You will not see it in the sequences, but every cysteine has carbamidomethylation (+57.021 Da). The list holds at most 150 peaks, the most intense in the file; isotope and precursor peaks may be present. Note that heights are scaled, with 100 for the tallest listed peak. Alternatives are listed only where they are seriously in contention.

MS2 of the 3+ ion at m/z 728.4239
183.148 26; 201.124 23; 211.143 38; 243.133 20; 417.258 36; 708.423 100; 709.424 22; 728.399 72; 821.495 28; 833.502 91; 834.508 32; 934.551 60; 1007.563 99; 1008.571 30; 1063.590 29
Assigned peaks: 833.502 -> y7; 417.258 -> y7 2+; 934.551 -> y8; 1063.590 -> y9; 211.143 -> b2; 708.423 -> b7; 821.495 -> b8; 1007.563 -> b10; 183.148 -> a2; 243.133 -> int LE; 709.424 -> b7 isotope; 834.508 -> y7 isotope; 1008.571 -> b10 isotope
Candidates:
- IPLIAEALADLETPLSLYLK (confidence 90%)
Mods: none; Elemental formula: C103H171N21O30; Calculated monoisotopic mass: 2182.2501 Da; Precursor error: -0.1 ppm; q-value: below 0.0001; Stretches of unproven order: I1-P2, L3-A7, A9-D10, P14-K20

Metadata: Sample: Burkholderia sp. H5.7(2011). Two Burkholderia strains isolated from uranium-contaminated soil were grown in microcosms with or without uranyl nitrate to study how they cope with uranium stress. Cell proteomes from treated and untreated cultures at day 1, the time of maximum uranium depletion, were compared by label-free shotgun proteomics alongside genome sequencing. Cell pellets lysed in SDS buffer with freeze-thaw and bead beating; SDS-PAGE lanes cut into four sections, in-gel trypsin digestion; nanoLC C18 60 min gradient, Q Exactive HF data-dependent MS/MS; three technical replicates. Experimental condition: strain: SRS-46; genome: SAMN08567954; material: cells; treatment: untreated (no uranium); dose: 0 µM uranium; time: 1 day; medium: 4 M medium with 0.04% yeast extract. Enzymatic digestion was performed using trypsin.